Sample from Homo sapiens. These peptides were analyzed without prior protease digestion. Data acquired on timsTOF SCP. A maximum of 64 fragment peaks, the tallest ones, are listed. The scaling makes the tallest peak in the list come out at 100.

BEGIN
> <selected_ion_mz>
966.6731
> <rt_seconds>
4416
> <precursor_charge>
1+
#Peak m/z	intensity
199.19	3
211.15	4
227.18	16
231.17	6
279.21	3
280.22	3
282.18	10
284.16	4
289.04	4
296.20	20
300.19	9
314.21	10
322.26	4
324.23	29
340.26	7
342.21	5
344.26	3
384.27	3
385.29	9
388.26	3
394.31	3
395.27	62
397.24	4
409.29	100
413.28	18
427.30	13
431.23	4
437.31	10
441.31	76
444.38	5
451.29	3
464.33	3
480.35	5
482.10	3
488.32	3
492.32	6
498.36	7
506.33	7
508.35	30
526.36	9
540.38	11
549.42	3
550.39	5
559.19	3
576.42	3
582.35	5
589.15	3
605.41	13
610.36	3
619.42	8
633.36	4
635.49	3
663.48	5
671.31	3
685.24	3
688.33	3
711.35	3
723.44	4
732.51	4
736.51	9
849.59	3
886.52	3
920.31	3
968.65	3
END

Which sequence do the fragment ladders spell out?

The precursor appears at m/z 966.6731 with charge 1+; its neutral mass is 965.666 Da.

y-ion series, C-terminus onward, starting at 19.018 (water plus a proton):
y2 231.17: +212.15 = a gap that fits L/I + V (order open)
y3 344.26: +113.09 = L/I
y4 441.31: +97.05 = P
y5 540.38: +99.07 = V
The gap from the last y ion to the whole peptide (MH+) is 426.29, which corresponds to unidentified residues

b ions in order from the N-terminus, measured from a proton (1.007):
b2 227.18: +226.17 = possibly L/I + L/I
b3 340.26: +113.08 = L/I
b4 427.30: +87.04 = S
b5 526.36: +99.06 = V
b7 736.51: +210.15 = a gap that fits L/I + P (order open)
b8 849.59: +113.08 = L/I
Beyond the last b ion, up to the whole peptide (MH+, less water): 99.07 = V

That gives {226.17}LSVPLLV; these steps do not settle the rest. I and L are not distinguished.

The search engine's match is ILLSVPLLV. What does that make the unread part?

IL weighs 226.168, for the gap of 226.17.
Calculated mass 965.653 Da; observed 965.666 Da.

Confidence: very strong, 99%
Fragment ions: 199.19 a2, 211.15 PL internal, 227.18 b2, 231.17 y2, 282.18 LSV-H2O internal, 284.16 SVP internal, 296.20 LLS-H2O internal, 300.19 LSV internal, 314.21 LLS internal, 324.23 PLL internal, 340.26 b3, 344.26 y3, 397.24 LSVP internal, 409.29 b4-H2O, 413.28 LLSV internal, 427.30 b4, 441.31 y4, 508.35 b5-H2O, 526.36 b5, 540.38 y5, 605.41 b6-H2O, 736.51 b7, 849.59 b8